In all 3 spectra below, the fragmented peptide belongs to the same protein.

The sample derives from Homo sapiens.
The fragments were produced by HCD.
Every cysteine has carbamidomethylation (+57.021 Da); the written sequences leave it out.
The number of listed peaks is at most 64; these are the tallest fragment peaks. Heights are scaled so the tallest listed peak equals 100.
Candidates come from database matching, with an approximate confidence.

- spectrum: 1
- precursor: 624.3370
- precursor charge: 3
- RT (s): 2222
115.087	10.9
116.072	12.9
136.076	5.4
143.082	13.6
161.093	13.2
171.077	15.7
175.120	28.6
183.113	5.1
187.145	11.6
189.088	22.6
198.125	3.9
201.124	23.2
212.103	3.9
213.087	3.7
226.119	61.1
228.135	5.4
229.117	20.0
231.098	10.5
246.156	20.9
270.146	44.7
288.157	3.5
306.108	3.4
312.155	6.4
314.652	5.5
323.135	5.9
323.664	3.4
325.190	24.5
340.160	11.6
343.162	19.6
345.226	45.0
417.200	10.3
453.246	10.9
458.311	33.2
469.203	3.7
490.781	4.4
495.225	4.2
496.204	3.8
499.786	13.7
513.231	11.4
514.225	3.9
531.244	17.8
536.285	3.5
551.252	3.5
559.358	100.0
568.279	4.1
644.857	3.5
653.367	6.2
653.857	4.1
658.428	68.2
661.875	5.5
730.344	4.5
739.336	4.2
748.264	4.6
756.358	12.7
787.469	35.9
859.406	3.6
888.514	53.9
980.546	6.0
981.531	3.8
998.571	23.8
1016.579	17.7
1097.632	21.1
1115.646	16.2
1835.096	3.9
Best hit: STVENPQVQTEVTLVAR (0.99)
Fragment assignments:
161.093,a2
171.077,b2-H2O
175.120,y1
183.113,internal TV-H2O
189.088,b2
198.125,internal PQ-CO
201.124,internal TV
212.103,internal NP
213.087,internal TE-H2O
226.119,internal PQ
228.135,internal QV
229.117,internal VE
231.098,internal TE
246.156,y2
270.146,b3-H2O
288.157,b3
325.190,internal PQV
343.162,internal VEN
345.226,y3
417.200,b4
453.246,internal PQVQ
458.311,y4
469.203,internal ENPQ
499.786,y9-H2O++
513.231,b5-H2O
531.244,b5
559.358,y5
658.428,y6
661.875,y12-H2O++
739.336,b7-NH3
756.358,b7
787.469,y7
888.514,y8
998.571,y9-H2O
1016.579,y9
1097.632,y10-H2O
1115.646,y10

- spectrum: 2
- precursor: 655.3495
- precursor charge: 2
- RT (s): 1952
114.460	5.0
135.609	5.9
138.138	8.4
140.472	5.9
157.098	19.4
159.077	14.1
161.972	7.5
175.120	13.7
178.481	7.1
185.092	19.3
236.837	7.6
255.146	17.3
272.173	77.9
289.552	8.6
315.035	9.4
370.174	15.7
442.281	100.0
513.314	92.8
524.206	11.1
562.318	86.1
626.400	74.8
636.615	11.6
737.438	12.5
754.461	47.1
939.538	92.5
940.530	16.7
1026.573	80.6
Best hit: DAPSGQQLAGLPR (0.99)
Fragment assignments:
157.098,internal PS-CO
159.077,a2
175.120,y1
185.092,internal PS
255.146,y2-NH3
272.173,y2
370.174,internal PSGQ
442.281,y4
513.314,y5
562.318,y11++
626.400,y6
737.438,y7-NH3
754.461,y7
939.538,y9
1026.573,y10

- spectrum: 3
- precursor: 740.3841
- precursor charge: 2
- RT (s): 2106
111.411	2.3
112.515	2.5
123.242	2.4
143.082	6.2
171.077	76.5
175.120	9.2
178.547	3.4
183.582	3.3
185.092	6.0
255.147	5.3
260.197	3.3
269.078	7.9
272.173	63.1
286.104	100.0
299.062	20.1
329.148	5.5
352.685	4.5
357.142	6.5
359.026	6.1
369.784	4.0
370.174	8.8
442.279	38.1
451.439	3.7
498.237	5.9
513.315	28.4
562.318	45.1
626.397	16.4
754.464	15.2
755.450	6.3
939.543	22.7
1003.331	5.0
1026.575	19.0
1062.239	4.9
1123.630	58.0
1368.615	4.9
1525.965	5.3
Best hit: [Acetyl]-QDAPSGQQLAGLPR (0.99)
Fragment assignments:
143.082,a1
171.077,b1
175.120,y1
185.092,internal PS
255.147,y2-NH3
269.078,b2-NH3
272.173,y2
286.104,b2
329.148,a3
357.142,b3
370.174,internal PSGQ
442.279,y4
498.237,internal PSGQQ
513.315,y5
562.318,y11++
626.397,y6
754.464,y7
939.543,y9
1026.575,y10
1123.630,y11

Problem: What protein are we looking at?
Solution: RUN and FYVE domain-containing protein 4 (RUFY4, Q6ZNE9).

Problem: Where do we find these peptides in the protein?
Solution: QDAPSGQQLAGLPR (225-238), DAPSGQQLAGLPR (226-238), STVENPQVQTEVTLVAR (386-402).

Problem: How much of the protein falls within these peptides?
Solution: Together they cover 31 out of 571 residues (5%).